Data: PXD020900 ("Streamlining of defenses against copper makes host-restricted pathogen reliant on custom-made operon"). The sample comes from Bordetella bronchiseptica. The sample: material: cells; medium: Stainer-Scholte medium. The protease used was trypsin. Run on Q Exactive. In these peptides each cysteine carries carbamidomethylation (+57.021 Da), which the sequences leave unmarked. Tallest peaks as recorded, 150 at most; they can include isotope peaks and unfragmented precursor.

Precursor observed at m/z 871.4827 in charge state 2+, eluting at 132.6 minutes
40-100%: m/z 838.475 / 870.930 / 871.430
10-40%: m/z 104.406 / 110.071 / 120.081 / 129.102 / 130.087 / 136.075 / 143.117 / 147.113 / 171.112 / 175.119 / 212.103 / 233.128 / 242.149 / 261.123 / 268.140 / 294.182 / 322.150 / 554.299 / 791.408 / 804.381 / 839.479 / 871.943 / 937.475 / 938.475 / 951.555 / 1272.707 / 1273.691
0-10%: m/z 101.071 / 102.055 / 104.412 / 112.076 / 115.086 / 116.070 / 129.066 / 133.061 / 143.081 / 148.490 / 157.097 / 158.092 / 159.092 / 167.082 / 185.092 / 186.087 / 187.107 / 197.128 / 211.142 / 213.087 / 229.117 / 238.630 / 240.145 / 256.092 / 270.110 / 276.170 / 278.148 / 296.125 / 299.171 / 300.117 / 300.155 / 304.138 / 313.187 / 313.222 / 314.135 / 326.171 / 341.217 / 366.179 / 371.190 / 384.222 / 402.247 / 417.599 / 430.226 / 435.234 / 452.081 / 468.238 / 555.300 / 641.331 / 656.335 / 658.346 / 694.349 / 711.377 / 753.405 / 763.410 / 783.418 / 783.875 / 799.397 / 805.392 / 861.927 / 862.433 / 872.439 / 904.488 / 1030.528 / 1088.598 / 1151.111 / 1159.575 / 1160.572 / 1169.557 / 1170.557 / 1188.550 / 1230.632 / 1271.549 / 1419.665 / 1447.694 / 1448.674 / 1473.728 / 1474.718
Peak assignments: 838.475 (y7+) | 1272.707 (y11+) | 839.479 (y7+ isotope) | 242.149 (b3+) | 171.112 (b2+) | 110.071 (H immonium) | 175.119 (y1+) | 951.555 (y8+) | 791.408 (b8+) | 143.117 (a2+) | 322.150 (internal PSH) | 341.217 (b4+) | 904.488 (b9+) | 101.071 (Q immonium) | 371.190 (internal LEQ) | 304.138 (internal PSH-H2O) | 435.234 (internal PSHI) | 313.222 (a4+) | 102.055 (E immonium) | 300.155 (internal AVE) | 402.247 (y3+) | 326.171 (internal VEP) | 763.410 (a8+) | 158.092 (y1-NH3+) | 314.135 (internal EPS) | 296.125 (internal EPS-H2O)
Best match: VAAVEPSHIPPLEQVR
Match probability: 99%
Mods: none | Molecular formula: C78H128N22O23 | Precursor mass error: -0.8 ppm | Share of listed intensity explained: 34% | Cleavages seen: 8 of 15 | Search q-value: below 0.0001 | Protein match: Periplasmic chaperone PpiD (ppiD, A0A0H3LNN8) | Observed mass: 1740.951 Da | Stretches of unproven order: V1-A2, P6-H8, P10-E13, Q14-V15